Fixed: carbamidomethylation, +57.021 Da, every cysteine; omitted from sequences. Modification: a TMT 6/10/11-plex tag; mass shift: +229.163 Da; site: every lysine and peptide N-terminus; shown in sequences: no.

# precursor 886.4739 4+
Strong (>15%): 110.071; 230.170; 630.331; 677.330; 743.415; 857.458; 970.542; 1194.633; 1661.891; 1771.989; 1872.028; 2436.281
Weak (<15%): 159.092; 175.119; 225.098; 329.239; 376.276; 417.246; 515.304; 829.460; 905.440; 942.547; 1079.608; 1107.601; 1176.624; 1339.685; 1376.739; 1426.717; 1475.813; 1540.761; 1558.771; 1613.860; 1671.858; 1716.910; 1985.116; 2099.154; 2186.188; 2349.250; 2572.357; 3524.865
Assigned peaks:
* 175.12 = y1 +R
* 417.25 = y3 +IE
* 677.33 = y5 +ME
* 905.44 = y7 +LD
* 1376.74 = y9 +NK
* 1475.81 = y10 +V
* 1661.89 = y11 +W
* 1872.03 = y13 +PI
* 1985.12 = y14 +L
* 2099.15 = y15 +N
* 2186.19 = y16 +S
* 2349.25 = y17 +Y
* 2436.28 = y18 +S
* 515.30 = b3 +AVD
* 630.33 = b4 +D
* 743.42 = b5 +L
* 857.46 = b6 +N
* 970.54 = b7 +L
* 1107.60 = b8 +H
* 1194.63 = b9 +S
* 1558.77 = b12 +YSN
* 1671.86 = b13 +L
* 1176.62 = b9-H2O
* 1339.69 = b10-H2O
* 1426.72 = b11-H2O
* 1540.76 = b12-H2O
* 829.46 = a6
* 942.55 = a7
* 1079.61 = a8
* 225.10 = int. HS
* 110.07 = immonium H
* 159.09 = immonium W
* 230.17 = whole tag
Peptide call: AVDDLNLHSYSNLPIWVNKLDMEIER
Chance of being right: 0.98
Elemental formula: C153[13C]8H254N38[15N]2O47S
Calculated monoisotopic mass: 3541.8645 Da
Share of listed intensity explained: 78%
Bond coverage: 18 of 25
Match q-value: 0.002
From protein: Cytoplasmic dynein 1 heavy chain 1 (DYNC1H1, Q14204)
Location: 884-909
Taxon: Homo sapiens
Neutral mass: 3541.866 Da
Order not shown by the fragments: A1-D3, P14-I15, N18-K19, L20-D21, M22-E23, I24-E25

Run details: Sampled organism(s): Homo sapiens. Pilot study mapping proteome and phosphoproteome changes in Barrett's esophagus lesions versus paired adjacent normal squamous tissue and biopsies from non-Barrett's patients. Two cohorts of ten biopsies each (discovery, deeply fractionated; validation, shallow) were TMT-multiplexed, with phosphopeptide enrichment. Sample details: material: esophageal biopsy; multiplexed: Barrett's esophagus, paired adjacent normal and non-Barrett's control biopsies. Digest: trypsin. Source instrument: Q Exactive HF-X. Where isotope peaks gave a fragment's charge, it was converted to its singly charged m/z.